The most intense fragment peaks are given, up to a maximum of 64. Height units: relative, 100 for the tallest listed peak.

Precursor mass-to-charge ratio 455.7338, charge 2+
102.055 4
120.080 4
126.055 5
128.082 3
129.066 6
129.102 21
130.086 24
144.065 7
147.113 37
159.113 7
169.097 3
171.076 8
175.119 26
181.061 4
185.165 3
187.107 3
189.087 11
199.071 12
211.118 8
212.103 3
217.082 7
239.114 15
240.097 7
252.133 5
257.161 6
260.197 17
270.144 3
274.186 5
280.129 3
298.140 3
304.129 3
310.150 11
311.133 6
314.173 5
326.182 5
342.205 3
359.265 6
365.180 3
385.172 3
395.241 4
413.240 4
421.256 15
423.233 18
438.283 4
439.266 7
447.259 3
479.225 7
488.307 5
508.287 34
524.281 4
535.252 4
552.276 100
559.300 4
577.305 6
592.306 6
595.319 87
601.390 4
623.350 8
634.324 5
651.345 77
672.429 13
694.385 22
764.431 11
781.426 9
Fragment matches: a1+ at 102.06; immonium F at 120.08; y1+ at 175.12; a2+ at 189.09; b2-H2O+ at 199.07; b2+ at 217.08; y2-NH3+ at 257.16; y2+ at 274.19; b3-H2O+ at 298.14; b4-H2O+ at 385.17; y3+ at 421.26; y4+ at 508.29; y5-H2O+ at 577.31; y5+ at 595.32; y6+ at 694.39; y7+ at 781.43
Top candidate: ESVSSFVR
Confidence: 99%
Next best: -
Chemical formula: C39H63N11O14; Share of listed intensity explained: 33%; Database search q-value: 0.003

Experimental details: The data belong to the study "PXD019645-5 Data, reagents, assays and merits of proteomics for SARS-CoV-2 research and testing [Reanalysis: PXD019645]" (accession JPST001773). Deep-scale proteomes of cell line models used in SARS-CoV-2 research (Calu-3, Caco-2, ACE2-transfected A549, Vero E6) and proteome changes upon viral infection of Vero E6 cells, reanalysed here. Protease used: trypsin. Instrument used: Orbitrap Fusion Lumos.